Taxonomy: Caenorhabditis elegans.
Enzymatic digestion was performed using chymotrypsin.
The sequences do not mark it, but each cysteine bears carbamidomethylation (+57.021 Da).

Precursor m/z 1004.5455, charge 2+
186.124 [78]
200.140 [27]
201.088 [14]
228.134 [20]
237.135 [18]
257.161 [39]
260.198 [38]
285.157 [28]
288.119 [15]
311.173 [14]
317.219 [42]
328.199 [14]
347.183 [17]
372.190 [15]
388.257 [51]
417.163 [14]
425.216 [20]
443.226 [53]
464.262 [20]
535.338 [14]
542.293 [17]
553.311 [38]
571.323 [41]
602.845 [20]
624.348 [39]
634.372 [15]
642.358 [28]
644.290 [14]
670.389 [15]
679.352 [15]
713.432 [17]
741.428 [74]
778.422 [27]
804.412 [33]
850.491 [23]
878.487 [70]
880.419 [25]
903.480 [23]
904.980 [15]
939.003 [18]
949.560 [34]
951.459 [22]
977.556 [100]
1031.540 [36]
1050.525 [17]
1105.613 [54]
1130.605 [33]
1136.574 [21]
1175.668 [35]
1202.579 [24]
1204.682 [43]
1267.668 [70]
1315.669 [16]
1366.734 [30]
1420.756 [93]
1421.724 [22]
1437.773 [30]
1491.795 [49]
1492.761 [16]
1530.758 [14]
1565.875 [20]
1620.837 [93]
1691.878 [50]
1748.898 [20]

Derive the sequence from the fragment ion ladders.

Neutral precursor mass: 2007.076 Da, from m/z 1004.5455 at charge 2+.

Starting from water plus a proton (19.018), the y series reads from the C-terminus:
y2 260.198: +241.180 = a gap consistent with K + L/I
y3 317.219: +57.021 = G
y4 388.257: +71.038 = A
y? 804.412: +416.155 = an unread stretch
y? 903.480: +99.068 = V
y? 1031.540: +128.060 = Q
y? 1130.605: +99.065 = V
y? 1267.668: +137.063 = H
y? 1366.734: +99.066 = V
y? 1437.773: +71.039 = A
y? 1565.875: +128.102 = K
Beyond the last y ion, up to the whole peptide (MH+): 442.21 = an unread stretch

b ions read from the N-terminal end; the starting point is a proton (1.007):
b2 200.140: +199.133 = a gap consistent with A + K
b3 257.161: +57.021 = G
b4 328.199: +71.038 = A
b5 443.226: +115.027 = D
b6 571.323: +128.097 = K
b7 642.358: +71.035 = A
b8 741.428: +99.070 = V
b9 878.487: +137.059 = H
b10 977.556: +99.069 = V
b11 1105.613: +128.057 = Q
b12 1204.682: +99.069 = V
b14 1420.756: +216.074 = a gap consistent with D + T, or E + S
b15 1491.795: +71.039 = A
b16 1620.837: +129.042 = E
b17 1691.878: +71.041 = A
b18 1748.898: +57.020 = G
(MH+ - H2O) less the final b ion: 241.18 = a gap consistent with K + L/I

That gives [199.133 Da]GADKAVHVQV[216.074 Da]AEAG[241.180 Da]; these steps do not settle the rest.

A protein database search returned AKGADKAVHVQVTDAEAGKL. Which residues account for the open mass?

AK accounts for the 199.133 gap (calc. 199.132).
TD accounts for the 216.074 gap (calc. 216.075).
KL accounts for the 241.180 gap (calc. 241.179).
Calculated mass 2007.075 Da; observed 2007.076 Da.

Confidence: very strong
Explained peaks: y2 +KL 260.198 | y3 +G 317.219 | y4 +A 388.257 | y8 804.412 | y9 +V 903.480 | y10 +Q 1031.540 | y11 +V 1130.605 | y12 +H 1267.668 | y13 +V 1366.734 | y14 +A 1437.773 | y15 +K 1565.875 | y18^2+ +GAD 904.980 | b2 +AK 200.140 | b3 +G 257.161 | b4 +A 328.199 | b5 +D 443.226 | b6 +K 571.323 | b7 +A 642.358 | b8 +V 741.428 | b9 +H 878.487 | b10 +V 977.556 | b11 +Q 1105.613 | b11^2+ 553.311 | b12 +V 1204.682 | b12^2+ 602.845 | b14 +TD 1420.756 | b15 +A 1491.795 | b16 +E 1620.837 | b17 +A 1691.878 | b18 +G 1748.898 | b19^2+ +K 939.003 | b4-17 311.173 | b5-18 425.216 | b7-18 624.348 | a8 713.432 | a9 850.491 | a10 949.560 | internal KG 186.124 | internal AE 201.088 | internal VQ 228.134 | internal VH 237.135 | internal TDA 288.119 | internal KGAD 372.190 | internal TDAE 417.163 | internal VHVQ 464.262